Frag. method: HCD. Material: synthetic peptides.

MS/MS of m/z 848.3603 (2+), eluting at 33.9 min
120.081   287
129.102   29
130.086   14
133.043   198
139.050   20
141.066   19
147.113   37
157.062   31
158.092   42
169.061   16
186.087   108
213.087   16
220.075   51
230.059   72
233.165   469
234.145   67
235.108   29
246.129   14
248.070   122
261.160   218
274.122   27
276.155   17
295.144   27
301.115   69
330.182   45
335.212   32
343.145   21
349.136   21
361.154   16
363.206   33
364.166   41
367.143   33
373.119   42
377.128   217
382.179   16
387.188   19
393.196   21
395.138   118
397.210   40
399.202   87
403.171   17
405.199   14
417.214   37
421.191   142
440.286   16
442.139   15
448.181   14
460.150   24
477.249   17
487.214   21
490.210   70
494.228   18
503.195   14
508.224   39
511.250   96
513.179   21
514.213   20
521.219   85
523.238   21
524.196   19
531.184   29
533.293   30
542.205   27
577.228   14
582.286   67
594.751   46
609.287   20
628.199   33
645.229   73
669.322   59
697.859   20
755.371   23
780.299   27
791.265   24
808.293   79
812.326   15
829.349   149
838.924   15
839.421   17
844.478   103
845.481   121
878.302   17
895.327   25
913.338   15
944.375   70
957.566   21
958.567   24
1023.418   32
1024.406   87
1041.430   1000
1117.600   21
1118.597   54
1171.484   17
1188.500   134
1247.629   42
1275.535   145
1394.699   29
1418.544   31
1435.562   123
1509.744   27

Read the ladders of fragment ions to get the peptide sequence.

Precursor at m/z 848.3603 and 2+, hence neutral mass 1694.706 Da.

y ions in order from the C-terminus, measured from water plus a proton (19.018):
y1 147.113: +128.095 = K
y2 234.145: +87.032 = S
y3 397.210: +163.065 = Y
y4 511.250: +114.040 = N
y5 582.286: +71.036 = A
y6 669.322: +87.036 = S
y7 829.349: +160.027 = C(+57.02)
y8 944.375: +115.026 = D
y9 1041.430: +97.055 = P
y10 1188.500: +147.070 = F
y11 1275.535: +87.035 = S
y12 1435.562: +160.027 = C(+57.02)
MH+ - last y ion: 260.15 = a gap (could be F + L/I, in either order)

b ladder as read from the N-terminus, with a proton (1.007) as the base:
b2 261.160: +260.153 = a gap (could be F + L/I, in either order)
b3 421.191: +160.031 = C(+57.02)
b4 508.224: +87.033 = S

These steps get as far as (260.153 Da)C(cam)SFPDC(cam)SANYSK, leaving the gaps open.

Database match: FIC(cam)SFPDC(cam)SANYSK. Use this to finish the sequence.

260.153 = FI (calculated 260.152)
Peptide mass: 1694.707 Da (calculated).

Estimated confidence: 0.99
Peak identities: {"y1": 147.113, "y2": 234.145, "y3": 397.210, "y4": 511.250, "y5": 582.286, "y6": 669.322, "y7": 829.349, "y8": 944.375, "y9": 1041.430, "y9(2+)": 521.219, "y10": 1188.500, "y10(2+)": 594.751, "y11": 1275.535, "y12": 1435.562, "b2": 261.160, "b3": 421.191, "b4": 508.224, "y1-18": 129.102, "y1-17": 130.086, "y4-17": 494.228, "y7-17": 812.326, "y9-18": 1023.418, "y9-17": 1024.406, "y12-17": 1418.544, "b4-18": 490.210, "a2": 233.165, "a3": 393.196, "PD internal": 213.087, "C(cam)S-28 internal": 220.075, "C(cam)S-18 internal": 230.059, "SF internal": 235.108, "IC(cam)-28 internal": 246.129, "C(cam)S internal": 248.070, "IC(cam) internal": 274.122, "IC(cam)S-18 internal": 343.145, "IC(cam)S internal": 361.154, "PDC(cam) internal": 373.119, "C(cam)SF-18 internal": 377.128, "C(cam)SF internal": 395.138, "PDC(cam)S internal": 460.150, "PDC(cam)SA internal": 531.184, "PDC(cam)SAN internal": 645.229, "Imm-F": 120.081, "Imm-C(cam)": 133.043}
Apparently also in the isolation window: NADFEC(cam)LPTLKEEK [z=2] - b2 186.087, y2 276.155, b3 301.115, y3 405.199, b4 448.181, y4 533.293, b5 577.228, y7 844.478, y8 957.566, y9 1117.600